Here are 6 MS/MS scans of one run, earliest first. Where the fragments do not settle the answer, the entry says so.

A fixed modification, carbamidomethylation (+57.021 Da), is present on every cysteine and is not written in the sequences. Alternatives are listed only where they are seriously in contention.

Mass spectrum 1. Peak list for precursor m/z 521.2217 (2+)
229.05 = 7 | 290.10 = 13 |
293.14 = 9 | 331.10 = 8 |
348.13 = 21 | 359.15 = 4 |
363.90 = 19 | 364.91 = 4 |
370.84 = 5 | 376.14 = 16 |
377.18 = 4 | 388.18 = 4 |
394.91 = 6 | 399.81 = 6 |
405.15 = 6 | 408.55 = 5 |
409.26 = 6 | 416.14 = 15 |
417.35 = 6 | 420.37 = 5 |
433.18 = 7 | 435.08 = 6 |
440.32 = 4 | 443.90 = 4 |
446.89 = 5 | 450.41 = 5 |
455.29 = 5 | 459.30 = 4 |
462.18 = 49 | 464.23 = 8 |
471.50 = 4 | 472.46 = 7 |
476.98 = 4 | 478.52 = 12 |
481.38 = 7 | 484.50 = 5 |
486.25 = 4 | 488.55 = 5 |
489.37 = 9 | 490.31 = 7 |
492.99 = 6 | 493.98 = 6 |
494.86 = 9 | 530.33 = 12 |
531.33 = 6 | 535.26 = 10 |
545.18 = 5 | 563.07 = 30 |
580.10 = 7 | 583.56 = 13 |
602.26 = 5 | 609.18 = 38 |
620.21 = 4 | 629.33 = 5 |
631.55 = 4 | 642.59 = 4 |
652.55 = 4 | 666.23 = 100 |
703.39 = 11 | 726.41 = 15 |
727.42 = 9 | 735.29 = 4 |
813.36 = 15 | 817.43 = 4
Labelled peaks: b3 at 229.05; y2 at 290.10; a4 at 348.13; b4-NH3 at 359.15; b4 at 376.14; b4 13C at 377.18; y3 at 405.15; b5-NH3 at 416.14; b5 at 433.18; y4 at 462.18; y5 at 609.18; b7-NH3 at 620.21; y6 at 666.23; b8-NH3 at 735.29; y7 at 813.36
Proposed peptide: GGNFGFGDS[Formyl]R (confidence 90%)
Bonds covered: 6 of 9

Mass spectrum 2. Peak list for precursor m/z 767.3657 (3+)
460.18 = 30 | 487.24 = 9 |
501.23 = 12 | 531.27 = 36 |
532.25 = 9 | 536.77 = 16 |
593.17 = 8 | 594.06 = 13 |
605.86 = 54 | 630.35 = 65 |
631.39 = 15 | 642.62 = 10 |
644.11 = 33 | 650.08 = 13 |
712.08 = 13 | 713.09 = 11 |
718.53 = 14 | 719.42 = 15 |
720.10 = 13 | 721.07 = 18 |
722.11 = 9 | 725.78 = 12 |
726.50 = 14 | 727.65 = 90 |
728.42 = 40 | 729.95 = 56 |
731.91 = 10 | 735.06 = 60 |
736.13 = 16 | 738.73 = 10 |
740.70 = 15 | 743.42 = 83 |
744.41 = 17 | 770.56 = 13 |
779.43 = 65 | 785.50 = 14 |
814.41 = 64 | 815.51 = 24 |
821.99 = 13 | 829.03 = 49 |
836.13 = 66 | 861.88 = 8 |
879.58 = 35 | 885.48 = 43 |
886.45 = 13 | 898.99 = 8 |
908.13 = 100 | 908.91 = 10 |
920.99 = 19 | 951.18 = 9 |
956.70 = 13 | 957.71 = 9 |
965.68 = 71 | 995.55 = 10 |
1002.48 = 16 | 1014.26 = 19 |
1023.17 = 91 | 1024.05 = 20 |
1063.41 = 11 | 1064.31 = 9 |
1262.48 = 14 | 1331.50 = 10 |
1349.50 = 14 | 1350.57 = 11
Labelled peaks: y4 at 460.18; y5 at 531.27; y5 13C at 532.25; y17+++ at 605.86; y6 at 630.35; y6 13C at 631.39; y18+++ or b6 at 644.11; y12++ at 650.08; y13++ at 727.65; y7 at 743.42; y7 13C at 744.41; b14++ at 779.43; y14++ at 785.50; y8 at 814.41; y8 13C at 815.51; y15++ at 829.03; b15++ at 836.13; y16++ at 879.58; b16++ at 885.48; y17++ at 908.13; b17++ at 920.99; y18++ at 965.68; b9 at 1002.48; y19++ at 1023.17; b20++ at 1063.41; b11 at 1262.48; b12-H2O at 1331.50; b12 at 1349.50; b12 13C at 1350.57
Proposed peptide: [Formyl]-NIDDGTSDRPYSHALVAGIDR (confidence 75%)

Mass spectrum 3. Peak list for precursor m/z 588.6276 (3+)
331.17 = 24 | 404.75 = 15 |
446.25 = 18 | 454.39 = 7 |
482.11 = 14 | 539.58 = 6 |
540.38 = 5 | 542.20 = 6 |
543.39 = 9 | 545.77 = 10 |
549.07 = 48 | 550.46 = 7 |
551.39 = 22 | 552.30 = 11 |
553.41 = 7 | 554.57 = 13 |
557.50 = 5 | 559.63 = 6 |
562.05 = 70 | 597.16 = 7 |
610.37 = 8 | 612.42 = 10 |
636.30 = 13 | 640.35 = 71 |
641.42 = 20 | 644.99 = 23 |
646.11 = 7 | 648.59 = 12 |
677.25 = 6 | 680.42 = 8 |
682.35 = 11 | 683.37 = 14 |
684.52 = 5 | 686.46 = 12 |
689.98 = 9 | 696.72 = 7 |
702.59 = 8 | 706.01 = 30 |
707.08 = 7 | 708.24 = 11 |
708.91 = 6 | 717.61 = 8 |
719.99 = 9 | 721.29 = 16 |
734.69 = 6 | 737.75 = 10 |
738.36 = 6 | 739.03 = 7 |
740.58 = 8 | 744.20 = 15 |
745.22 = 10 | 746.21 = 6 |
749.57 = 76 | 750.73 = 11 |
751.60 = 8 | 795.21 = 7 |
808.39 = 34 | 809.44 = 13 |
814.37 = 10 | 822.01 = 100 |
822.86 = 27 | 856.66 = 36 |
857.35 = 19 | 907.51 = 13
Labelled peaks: y3 at 331.17; y7++ at 404.75; y4 at 446.25; y8++ at 454.39; b5 at 597.16; y11++ at 648.59; y12++ at 706.01; b12++ at 717.61; y6 at 721.29; b6 at 744.20; y13++ at 749.57; y7 at 808.39; y7 13C at 809.44; b7 at 857.35; y8 at 907.51
Proposed peptide: [Formyl]-THSDQFLVSFKDVGR (confidence 70%) or T[Formyl]HSDQFLVSFKDVGR (confidence 15%)
Same sequence; the site is what is uncertain.

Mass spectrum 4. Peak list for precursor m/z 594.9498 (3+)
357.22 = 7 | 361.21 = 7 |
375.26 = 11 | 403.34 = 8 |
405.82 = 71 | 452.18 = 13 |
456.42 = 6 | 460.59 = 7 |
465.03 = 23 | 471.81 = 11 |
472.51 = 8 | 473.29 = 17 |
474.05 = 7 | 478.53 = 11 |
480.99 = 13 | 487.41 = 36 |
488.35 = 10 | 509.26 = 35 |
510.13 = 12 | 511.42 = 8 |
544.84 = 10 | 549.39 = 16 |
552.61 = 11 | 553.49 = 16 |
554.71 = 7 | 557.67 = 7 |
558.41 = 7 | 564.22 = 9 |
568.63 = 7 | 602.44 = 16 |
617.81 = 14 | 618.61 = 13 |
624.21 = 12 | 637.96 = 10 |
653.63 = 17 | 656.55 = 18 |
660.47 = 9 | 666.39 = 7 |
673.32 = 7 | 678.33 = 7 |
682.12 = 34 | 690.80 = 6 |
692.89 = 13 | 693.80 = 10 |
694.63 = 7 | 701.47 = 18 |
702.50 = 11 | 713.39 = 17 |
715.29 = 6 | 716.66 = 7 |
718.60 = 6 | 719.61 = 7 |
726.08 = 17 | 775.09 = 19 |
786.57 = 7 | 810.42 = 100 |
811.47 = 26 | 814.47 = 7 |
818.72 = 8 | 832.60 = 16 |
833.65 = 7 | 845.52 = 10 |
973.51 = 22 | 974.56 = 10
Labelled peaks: y7++ at 357.22; y8++ at 405.82; y4 at 452.18; b9++ at 487.41; y5 at 509.26; y5 13C at 510.13; b5 at 549.39; b11++ at 564.22; y12++ at 617.81; b12++ at 637.96; y13++ at 653.63; b6 at 660.47; b13++ at 666.39; y14++ at 682.12; y7 at 713.39; y15++ at 775.09; y8 at 810.42; y8 13C at 811.47; b8 at 845.52; b9 at 973.51; b9 13C at 974.56
Proposed peptide: FSWGAE[Dehydrated]GQKPGFGYGGR (confidence 40%)

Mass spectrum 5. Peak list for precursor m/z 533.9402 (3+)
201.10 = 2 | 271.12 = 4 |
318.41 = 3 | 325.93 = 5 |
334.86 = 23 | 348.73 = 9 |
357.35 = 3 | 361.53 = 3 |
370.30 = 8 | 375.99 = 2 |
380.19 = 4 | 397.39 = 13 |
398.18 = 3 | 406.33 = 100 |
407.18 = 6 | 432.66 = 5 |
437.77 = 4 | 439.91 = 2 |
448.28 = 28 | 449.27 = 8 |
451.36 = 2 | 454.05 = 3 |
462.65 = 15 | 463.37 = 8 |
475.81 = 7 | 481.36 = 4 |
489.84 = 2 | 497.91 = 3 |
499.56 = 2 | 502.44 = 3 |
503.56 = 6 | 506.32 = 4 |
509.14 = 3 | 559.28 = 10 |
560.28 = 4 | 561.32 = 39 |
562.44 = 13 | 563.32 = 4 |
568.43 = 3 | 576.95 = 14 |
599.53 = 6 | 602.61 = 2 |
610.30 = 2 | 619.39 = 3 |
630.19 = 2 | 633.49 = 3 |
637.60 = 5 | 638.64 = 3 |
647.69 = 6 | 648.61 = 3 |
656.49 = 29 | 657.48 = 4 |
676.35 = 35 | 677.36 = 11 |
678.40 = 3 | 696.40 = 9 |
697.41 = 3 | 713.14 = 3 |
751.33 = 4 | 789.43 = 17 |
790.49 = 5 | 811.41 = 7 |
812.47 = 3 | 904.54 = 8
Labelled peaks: b5++ at 348.73; b6-H2O++ at 397.39; b6++ at 406.33; y3 at 448.28; y3 13C at 449.27; b7++ at 462.65; b4 at 559.28; b4 13C at 560.28; y4 at 561.32; y4 13C at 562.44; b9++ at 576.95; b10++ at 633.49; y10++ at 656.49; y5 at 676.35; y5 13C at 677.36; b5 at 696.40; b5 13C at 697.41; y6 at 789.43; y6 13C at 790.49; b6 at 811.41; b6 13C at 812.47; y7 at 904.54
Proposed peptide: [Formyl]-FLNRHDLDLICR (confidence 90%)
Bonds covered: 8 of 11

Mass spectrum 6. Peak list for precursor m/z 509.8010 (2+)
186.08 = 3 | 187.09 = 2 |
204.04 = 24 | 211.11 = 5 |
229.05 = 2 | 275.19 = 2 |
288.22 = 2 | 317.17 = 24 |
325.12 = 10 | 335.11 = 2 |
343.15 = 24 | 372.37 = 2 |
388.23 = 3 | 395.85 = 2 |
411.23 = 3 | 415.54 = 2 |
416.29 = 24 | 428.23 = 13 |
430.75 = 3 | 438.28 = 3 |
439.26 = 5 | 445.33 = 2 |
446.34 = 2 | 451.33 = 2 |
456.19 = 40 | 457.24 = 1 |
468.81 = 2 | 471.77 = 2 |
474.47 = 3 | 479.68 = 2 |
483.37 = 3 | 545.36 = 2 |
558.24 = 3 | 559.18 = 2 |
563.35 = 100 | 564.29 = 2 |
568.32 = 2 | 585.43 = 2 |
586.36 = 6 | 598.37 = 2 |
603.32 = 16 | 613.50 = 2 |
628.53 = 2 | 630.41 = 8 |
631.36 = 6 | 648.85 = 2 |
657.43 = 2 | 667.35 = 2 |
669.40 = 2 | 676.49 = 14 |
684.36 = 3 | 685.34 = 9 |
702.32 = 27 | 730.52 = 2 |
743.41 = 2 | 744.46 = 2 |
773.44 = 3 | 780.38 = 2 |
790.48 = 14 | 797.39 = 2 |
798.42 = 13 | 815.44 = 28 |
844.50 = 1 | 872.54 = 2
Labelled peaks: y2-H2O at 186.08; y2 at 204.04; b2-H2O at 211.11; b2 at 229.05; y3 at 317.17; b3-H2O at 325.12; b3 at 343.15; y7++ at 395.85; y4 at 416.29; a4 at 428.23; b4-H2O at 438.28; b4 at 456.19; b4 13C at 457.24; y5 at 563.35; y5 13C at 564.29; b5-NH3 at 586.36; b5 at 603.32; y6 at 676.49; b6-H2O at 684.36; b6-NH3 at 685.34; b6 at 702.32; y7-NH3 at 773.44; y7 at 790.48; b7-NH3 at 798.42; b7 at 815.44; b8 at 872.54
Proposed peptide: [Formyl]-LSNIFVIGK (confidence 85%)
Bonds covered: 7 of 8

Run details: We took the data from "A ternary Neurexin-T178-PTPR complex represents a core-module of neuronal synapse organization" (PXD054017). Species in the dataset: Mus musculus and Rattus norvegicus. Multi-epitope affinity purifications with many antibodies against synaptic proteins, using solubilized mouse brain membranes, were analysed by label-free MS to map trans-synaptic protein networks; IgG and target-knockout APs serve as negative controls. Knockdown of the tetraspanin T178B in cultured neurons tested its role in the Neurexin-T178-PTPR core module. Brain or neuron membrane fractions solubilized in CL-91, affinity-purified, run briefly on SDS-PAGE, lanes cut in two sections, in-gel trypsin digest; nanoLC C18, acetic acid/acetonitrile gradient, Orbitrap Elite (CID top10) or Q Exactive HF-X (HCD top25), positive mode. Recorded for this sample: material: brain membrane fraction; treatment: affinity purification with anti-GBRG2; method: Orbitrap Elite, CID top10. The digestion used trypsin. Spectra were acquired by CID fragmentation. Low-resolution MS/MS; allow 0.5 m/z on fragment masses.